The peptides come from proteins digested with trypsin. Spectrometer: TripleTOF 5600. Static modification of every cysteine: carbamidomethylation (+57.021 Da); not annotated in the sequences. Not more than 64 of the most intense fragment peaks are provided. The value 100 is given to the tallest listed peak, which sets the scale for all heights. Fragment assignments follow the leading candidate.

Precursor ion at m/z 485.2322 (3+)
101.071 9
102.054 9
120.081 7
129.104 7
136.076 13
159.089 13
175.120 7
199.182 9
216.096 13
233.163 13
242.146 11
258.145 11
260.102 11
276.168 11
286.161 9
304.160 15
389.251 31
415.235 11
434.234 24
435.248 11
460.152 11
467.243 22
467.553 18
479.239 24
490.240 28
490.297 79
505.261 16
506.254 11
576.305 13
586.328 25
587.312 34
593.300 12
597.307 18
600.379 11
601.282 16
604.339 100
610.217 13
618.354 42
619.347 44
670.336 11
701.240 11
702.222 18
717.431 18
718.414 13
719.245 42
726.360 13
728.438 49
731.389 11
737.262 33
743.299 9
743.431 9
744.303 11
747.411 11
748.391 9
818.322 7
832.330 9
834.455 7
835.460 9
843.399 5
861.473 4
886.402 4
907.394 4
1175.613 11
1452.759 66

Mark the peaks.
175.120 is y1 +R, 276.168 is y2 +T, 389.251 is y3 +L, 490.297 is y4 +T, 604.339 is y5 +N, 717.431 is y6 +I, 260.102 is b2 +QM, 737.262 is b6, 586.328 is y5-H2O, 587.312 is y5-NH3, 719.245 is b6-H2O, 832.330 is b7-H2O, 101.071 is a1

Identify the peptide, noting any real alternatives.
QMTCTDINTLTR - 99%

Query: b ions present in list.
b2 and b6.

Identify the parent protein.
Outer dense fiber protein 2 (ODF2, A0A5G2QQD3), residues 235 to 246; it is shared, with other genes numbering 7.

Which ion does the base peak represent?
Identity of m/z 604.339: y5 - the last 5 residues (NTLTR), charge 1+.

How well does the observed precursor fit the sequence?
The calculated m/z equals 485.2306; accordingly, the error equals +3.2 ppm.